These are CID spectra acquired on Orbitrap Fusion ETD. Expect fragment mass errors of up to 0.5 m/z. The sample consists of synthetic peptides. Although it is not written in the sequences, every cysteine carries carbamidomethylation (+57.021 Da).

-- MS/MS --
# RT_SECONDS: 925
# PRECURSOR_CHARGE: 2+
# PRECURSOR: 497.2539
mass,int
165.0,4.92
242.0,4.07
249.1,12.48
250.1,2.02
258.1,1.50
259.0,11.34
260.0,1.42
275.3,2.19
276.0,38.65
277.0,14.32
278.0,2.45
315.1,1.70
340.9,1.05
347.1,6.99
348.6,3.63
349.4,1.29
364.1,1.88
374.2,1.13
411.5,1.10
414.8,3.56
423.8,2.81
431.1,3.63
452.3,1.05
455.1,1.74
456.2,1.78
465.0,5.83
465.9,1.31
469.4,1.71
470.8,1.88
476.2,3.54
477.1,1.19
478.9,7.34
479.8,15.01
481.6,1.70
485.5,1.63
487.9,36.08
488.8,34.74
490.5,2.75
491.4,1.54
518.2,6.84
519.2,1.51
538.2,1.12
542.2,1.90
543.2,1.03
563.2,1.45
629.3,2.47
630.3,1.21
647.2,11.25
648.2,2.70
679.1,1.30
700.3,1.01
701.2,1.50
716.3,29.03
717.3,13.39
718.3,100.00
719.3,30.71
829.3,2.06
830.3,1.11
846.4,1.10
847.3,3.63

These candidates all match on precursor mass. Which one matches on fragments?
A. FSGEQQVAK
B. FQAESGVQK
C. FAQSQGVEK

Candidate B, FQAESGVQK. Count the b and y ions that match: 3 for A, 14 for B and 7 for C.

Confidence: 99%
Fragment ions:
718.3: y7
276.0: b2
487.9: precursor-H2O^2+
259.0: b2-NH3
647.2: y6
347.1: b3
518.2: y5
431.1: y4
847.3: b8
476.2: b4
423.8: y8^2+
648.2: y6 isotope
629.3: y6-H2O
519.2: y5 isotope
477.1: b4 isotope